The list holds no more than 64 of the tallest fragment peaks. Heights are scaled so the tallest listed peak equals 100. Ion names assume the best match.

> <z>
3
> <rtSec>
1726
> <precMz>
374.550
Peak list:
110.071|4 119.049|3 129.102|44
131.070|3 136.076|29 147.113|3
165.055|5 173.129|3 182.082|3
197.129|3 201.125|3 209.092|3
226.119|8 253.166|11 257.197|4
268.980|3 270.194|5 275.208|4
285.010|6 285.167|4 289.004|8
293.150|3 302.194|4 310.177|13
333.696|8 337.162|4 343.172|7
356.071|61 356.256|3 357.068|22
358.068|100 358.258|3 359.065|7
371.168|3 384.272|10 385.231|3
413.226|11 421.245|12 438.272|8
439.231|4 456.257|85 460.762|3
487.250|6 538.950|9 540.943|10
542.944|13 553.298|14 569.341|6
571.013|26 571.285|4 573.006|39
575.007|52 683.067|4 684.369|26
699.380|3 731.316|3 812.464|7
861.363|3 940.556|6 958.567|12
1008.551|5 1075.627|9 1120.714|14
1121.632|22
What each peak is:
m/z 136.08: imm(Y)
m/z 182.08: y1
m/z 253.17: b2-NH3
m/z 270.19: b2
m/z 293.15: y2-NH3
m/z 310.18: y2
m/z 333.70: y5 2+
m/z 343.17: internal-RAD
m/z 421.25: y3-NH3
m/z 438.27: y3
m/z 439.23: b4-NH3
m/z 456.26: b4
m/z 553.30: y4
m/z 569.34: b5
m/z 684.37: b6
m/z 812.46: b7
m/z 940.56: b8
m/z 1008.55: y8
m/z 1121.63: parent
First choice: IRADIDKKY
Estimated confidence: 99%
Formula: C50H84N14O15 | Calculated mass: 1120.6241 Da | Bond coverage: 7 of 8 | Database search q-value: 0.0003 | From protein: Lysosome-associated membrane glycoprotein 1 (LAMP1, P11279) | Location: 145-153 | Observed mass: 1120.628 Da | Residues whose order the peaks leave open: A3-D4

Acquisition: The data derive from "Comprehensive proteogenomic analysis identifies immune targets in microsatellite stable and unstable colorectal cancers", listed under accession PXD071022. Sample organism: Homo sapiens. Sample conditions: material: primary tumor tissue (large intestine); clinical group: colorectal adenocarcinoma; extract: HLA class I peptides (W6/32 immunoprecipitation). The peptides were analyzed without enzymatic digestion. Acquisition was done on Orbitrap Ascend.